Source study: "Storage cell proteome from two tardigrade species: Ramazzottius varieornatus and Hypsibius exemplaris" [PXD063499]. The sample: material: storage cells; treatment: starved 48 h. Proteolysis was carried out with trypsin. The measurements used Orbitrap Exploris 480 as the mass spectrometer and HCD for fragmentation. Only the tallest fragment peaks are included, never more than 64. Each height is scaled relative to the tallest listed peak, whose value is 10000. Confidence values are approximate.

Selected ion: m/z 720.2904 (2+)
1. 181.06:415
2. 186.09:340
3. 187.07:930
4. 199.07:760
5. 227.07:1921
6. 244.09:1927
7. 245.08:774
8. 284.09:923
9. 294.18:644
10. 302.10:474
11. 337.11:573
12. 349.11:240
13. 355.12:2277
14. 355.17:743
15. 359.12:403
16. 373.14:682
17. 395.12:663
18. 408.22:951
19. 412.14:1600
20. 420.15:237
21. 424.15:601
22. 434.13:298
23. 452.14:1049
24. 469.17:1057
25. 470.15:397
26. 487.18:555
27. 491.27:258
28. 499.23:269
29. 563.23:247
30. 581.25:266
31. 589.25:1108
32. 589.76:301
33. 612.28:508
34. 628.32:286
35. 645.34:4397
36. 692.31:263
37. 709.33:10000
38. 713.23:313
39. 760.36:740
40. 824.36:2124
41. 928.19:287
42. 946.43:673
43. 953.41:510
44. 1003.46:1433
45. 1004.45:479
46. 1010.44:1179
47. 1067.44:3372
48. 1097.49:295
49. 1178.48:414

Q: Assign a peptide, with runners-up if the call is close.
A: EDQGGEDPGM(+15.99)NFK
Confidence: very strong

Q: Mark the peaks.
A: {"186.09": "int(QG)", "187.07": "int(GE)", "227.07": "b2-H2O", "244.09": "int(DQ)", "245.08": "b2", "284.09": "int(GED-H2O)", "294.18": "y2", "302.10": "int(GED)", "355.12": "b3-H2O", "355.17": "y6++", "359.12": "int(GGED)", "373.14": "b3", "408.22": "y3", "412.14": "b4-H2O", "469.17": "b5-H2O", "470.15": "b5-NH3", "487.18": "b5", "563.23": "int(PGM(+15.99)NF)", "589.25": "y11-H2O++", "612.28": "y5", "645.34": "y6-CH4SO", "692.31": "y6-NH3", "709.33": "y6", "713.23": "b7-H2O", "760.36": "y7-CH4SO", "824.36": "y7", "946.43": "y9-CH4SO", "953.41": "y8", "1010.44": "y9", "1067.44": "y10", "1178.48": "y11-NH3"}

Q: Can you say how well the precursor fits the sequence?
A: Calculation gives m/z 720.2908, hence an error of -0.6 ppm.

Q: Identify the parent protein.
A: Uncharacterized protein (RvY_16235, A0A1D1VYP2, Ramazzottius varieornatus), residues 68 to 80.